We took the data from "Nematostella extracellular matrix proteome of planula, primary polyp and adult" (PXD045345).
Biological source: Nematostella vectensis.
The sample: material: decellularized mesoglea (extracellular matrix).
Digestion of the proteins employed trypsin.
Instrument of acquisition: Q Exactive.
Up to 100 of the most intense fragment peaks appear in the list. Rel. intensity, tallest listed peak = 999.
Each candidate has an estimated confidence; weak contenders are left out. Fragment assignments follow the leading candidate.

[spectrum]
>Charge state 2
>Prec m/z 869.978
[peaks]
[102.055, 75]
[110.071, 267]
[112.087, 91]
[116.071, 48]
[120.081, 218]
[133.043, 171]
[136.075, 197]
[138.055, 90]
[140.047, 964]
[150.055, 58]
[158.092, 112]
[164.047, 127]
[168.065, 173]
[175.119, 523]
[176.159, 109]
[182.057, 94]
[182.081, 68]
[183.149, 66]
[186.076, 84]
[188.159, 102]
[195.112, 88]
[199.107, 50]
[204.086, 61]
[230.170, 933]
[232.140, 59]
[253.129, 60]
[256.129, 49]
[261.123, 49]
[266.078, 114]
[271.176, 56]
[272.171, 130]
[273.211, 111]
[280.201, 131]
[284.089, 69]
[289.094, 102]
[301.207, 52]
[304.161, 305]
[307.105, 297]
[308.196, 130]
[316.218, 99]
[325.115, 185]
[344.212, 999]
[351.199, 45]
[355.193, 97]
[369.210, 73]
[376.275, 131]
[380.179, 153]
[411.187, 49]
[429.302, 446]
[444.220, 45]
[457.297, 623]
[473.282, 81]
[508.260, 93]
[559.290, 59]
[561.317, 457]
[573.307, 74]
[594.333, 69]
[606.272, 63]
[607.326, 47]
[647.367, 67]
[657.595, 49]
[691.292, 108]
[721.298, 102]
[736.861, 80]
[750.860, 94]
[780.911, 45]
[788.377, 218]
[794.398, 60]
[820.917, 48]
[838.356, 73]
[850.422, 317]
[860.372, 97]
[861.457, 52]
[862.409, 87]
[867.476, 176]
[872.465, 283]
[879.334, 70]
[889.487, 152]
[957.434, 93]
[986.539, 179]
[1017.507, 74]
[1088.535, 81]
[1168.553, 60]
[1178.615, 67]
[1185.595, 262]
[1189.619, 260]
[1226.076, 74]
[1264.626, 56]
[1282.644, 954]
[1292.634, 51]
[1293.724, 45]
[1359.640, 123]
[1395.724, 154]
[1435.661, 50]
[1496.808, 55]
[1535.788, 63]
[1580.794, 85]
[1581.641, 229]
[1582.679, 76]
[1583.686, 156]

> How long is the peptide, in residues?
13 amino acid residues.

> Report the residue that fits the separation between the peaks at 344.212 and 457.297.
The gap amounts to 113.085; the matching residue is leucine or isoleucine (L/I) at residue mass 113.084.

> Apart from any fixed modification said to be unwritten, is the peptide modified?
Yes, it carries a TMT 6/10/11-plex tag on the N-terminus and carbamidomethylation on C10.

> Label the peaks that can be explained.
102.06 Imm-E, 112.09 Imm-R-NH3, 133.04 Imm-C(cam), 158.09 y1-NH3+, 175.12 y1+, 230.17 intact tag, 271.18 y2-NH3+, 308.20 internal LPP, 316.22 a1+, 344.21 b1+, 411.19 internal PPSE, 429.30 a2+, 457.30 b2+, 561.32 y4+, 861.46 prec-NH3++, 867.48 b6+, 872.47 y7+, 1088.54 y9+, 1178.62 b9+, 1185.60 y10+, 1264.63 y11-H2O+, 1282.64 y11+, 1395.72 y12+

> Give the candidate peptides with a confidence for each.
1) (tmt)-NLPPSEPVDC(cam)IIR (prob. 0.90)

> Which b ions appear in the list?
b1, b2, b6 and b9.

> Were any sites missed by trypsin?
None were missed.

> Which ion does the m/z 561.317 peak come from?
Peak at m/z 561.317, assigned y4+: the last 4 residues (CIIR), charge 1+.

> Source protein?
C2 domain-containing protein (NEMVEDRAFT_v1g225466, A7TD10), residues 47 to 59.